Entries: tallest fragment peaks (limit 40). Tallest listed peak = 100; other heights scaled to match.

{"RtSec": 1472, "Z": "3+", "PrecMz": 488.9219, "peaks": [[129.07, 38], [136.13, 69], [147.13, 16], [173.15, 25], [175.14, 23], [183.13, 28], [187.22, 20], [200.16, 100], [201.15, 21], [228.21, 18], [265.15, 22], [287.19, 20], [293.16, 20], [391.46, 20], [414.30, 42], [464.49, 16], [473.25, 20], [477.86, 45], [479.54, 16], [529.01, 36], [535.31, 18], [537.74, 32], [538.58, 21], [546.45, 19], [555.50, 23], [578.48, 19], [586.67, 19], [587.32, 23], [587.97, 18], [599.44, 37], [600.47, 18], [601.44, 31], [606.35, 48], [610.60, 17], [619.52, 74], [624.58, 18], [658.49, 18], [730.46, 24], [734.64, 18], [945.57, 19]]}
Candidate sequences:
* NLYENTMGKPLGK, 99%
Mods: none | Calculated monoisotopic mass: 1463.7442 Da | Error: -0.3 ppm | Bonds covered: 7 of 12 | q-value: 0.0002 | Source protein: DUF218 domain-containing protein (Ccel_2459, B8I623) | Protein positions: 189-201 | Precursor neutral mass: 1463.744 Da | Residues the ladder does not order: N1-L2, N5-T6, G8-K9, P10-G12
Peak assignments:
y1-H2O: 129.07
Imm-Y: 136.13
y1: 147.13
a2: 200.16
b2: 228.21
y4: 414.30
y9-H2O++: 464.49
y9++: 473.25
y10++: 537.74
y6: 599.44
y6 M+1: 600.47
y11++: 619.52
y7: 730.46
y9: 945.57

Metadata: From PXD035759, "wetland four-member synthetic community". A four-species synthetic wetland community (cellulolytic fermenter, sulfate reducer, hydrogenotrophic and acetoclastic methanogens) was grown on cellulose for 7 days, with or without daily sulfate addition, to study cross-feeding and the response to sulfate intrusion. The sample: organism: Ruminiclostridium cellulolyticum + Desulfovibrio vulgaris + Methanospirillum hungatei + Methanosaeta concilii; strain: H10 + Hildenborough + JF-1 + GP6; material: cells (quad-culture cell pellet); medium: modified VM medium with 10 g/L cellulose. Protein digestion was performed with trypsin. Data were collected with HCD fragmentation on LTQ Orbitrap Elite. Low-resolution MS/MS; allow 0.5 m/z on fragment masses.